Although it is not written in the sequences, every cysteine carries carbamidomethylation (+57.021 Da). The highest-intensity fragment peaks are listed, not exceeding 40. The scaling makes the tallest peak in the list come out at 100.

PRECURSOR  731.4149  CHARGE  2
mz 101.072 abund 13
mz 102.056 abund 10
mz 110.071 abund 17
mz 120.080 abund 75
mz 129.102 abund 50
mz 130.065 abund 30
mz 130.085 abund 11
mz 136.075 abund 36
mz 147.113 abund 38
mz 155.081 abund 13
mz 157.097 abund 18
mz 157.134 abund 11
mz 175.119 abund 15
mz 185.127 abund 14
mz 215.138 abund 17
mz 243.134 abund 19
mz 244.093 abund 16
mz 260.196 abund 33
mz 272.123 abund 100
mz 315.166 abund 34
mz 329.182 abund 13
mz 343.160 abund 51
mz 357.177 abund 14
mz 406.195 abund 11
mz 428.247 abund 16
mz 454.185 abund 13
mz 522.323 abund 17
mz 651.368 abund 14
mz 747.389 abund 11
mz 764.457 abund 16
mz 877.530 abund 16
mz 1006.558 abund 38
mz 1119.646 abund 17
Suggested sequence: VGDAIEILEYVLK
Confidence: high
Other contenders: none
Modified residues: none | Matched intensity: 69% | Cleavages seen: 9 of 12 | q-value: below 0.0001 | Precursor neutral mass: 1460.815 Da
Fragment ions: 102.056 is immonium E | 129.102 is a2 | 130.085 is y1-NH3 | 136.075 is immonium Y | 147.113 is y1 | 157.097 is b2 | 157.134 is int AI-CO | 185.127 is int AI | 215.138 is int IE-CO | 243.134 is int IE | 244.093 is int GDA | 260.196 is y2 | 272.123 is b3 | 315.166 is a4 | 343.160 is b4 | 357.177 is int GDAI | 406.195 is int LEY | 522.323 is y4 | 651.368 is y5 | 764.457 is y6 | 877.530 is y7 | 1119.646 is y9

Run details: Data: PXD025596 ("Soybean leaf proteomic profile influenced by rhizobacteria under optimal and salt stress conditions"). Organism of origin: Glycine max. Sample details: material: leaf; setting: growth chamber, vermiculite; time: 28 days after planting. Cleaved with trypsin. Acquisition instrument: Q Exactive HF.